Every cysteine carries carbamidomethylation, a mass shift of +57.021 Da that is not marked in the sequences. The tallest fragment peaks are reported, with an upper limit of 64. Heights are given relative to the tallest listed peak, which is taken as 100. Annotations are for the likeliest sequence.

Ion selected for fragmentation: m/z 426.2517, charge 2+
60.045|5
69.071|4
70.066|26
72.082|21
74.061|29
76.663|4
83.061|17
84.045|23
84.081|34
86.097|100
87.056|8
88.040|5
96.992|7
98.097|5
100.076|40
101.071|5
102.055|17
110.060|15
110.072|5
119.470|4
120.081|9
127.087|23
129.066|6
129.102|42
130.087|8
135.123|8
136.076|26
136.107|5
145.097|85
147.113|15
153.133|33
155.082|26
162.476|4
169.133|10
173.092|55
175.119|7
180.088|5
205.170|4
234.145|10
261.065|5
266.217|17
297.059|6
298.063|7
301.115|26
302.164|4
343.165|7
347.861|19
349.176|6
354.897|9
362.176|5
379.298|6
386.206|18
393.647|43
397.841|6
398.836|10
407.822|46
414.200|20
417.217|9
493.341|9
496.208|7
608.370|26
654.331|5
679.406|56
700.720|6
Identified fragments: 153.133: y1 | 266.217: y2 | 379.298: y3 | 493.341: y4 | 608.370: y5 | 679.406: y6 | 173.092: b2 | 135.123: y1-H2O | 136.107: y1-NH3 | 155.082: b2-H2O | 145.097: a2 | 301.115: int. ADN | 414.200: int. ADNL | 74.061: Imm-T | 86.097: Imm-L/I | 87.056: Imm-N | 88.040: Imm-D
Hits:
* ATADNLIK[Label:13C(6)] - confident
Molecular formula: C30[13C]6H64N10O13
Calculated monoisotopic mass: 850.4856 Da
Precursor error: +3.9 ppm
Matched intensity: 45%
Bond coverage: 6 of 7
Observed mass: 850.489 Da

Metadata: Taxon: Mus musculus. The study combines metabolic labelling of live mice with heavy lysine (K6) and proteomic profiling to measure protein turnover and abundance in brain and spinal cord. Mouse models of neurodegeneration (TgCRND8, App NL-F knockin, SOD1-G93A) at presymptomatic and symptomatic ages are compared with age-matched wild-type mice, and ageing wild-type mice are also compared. Recorded for this sample: medium: heavy lysine (13C6-lysine) diet. Protease for the digest: trypsin. Fragment spectra were generated by HCD and measured on Q Exactive.